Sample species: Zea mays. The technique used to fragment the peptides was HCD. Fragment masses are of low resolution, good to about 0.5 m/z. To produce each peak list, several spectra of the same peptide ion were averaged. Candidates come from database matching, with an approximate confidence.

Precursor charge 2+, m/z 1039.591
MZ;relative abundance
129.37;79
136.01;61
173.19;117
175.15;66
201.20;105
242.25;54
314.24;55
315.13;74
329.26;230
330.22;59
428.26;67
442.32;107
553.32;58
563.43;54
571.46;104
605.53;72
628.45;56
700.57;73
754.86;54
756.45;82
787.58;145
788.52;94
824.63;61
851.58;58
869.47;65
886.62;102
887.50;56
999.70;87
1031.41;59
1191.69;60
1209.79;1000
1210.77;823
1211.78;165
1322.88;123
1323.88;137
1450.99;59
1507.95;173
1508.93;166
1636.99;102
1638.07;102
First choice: SLQIEGQIPLLVSHQFLR (99%)
Chemical formula: C95H156N26O26 | Share of listed intensity explained: 82% | Order not shown by the fragments: S1-L2, P9-L10, Q15-L17
Peak assignments:
- 175.15: y1
- 563.43: y4
- 700.57: y5
- 787.58: y6
- 886.62: y7
- 999.70: y8
- 1209.79: y10
- 605.53: y10^2
- 1322.88: y11
- 1450.99: y12
- 1507.95: y13
- 754.86: y13^2
- 1636.99: y14
- 201.20: b2
- 329.26: b3
- 442.32: b4
- 571.46: b5
- 628.45: b6
- 756.45: b7
- 1191.69: y10-H2O
- 553.32: b5-H2O
- 851.58: b8-H2O
- 173.19: a2
- 788.52: y6 M+1
- 887.50: y7 M+1
- 1210.77: y10 M+1
- 1508.93: y13 M+1
- 1638.07: y14 M+1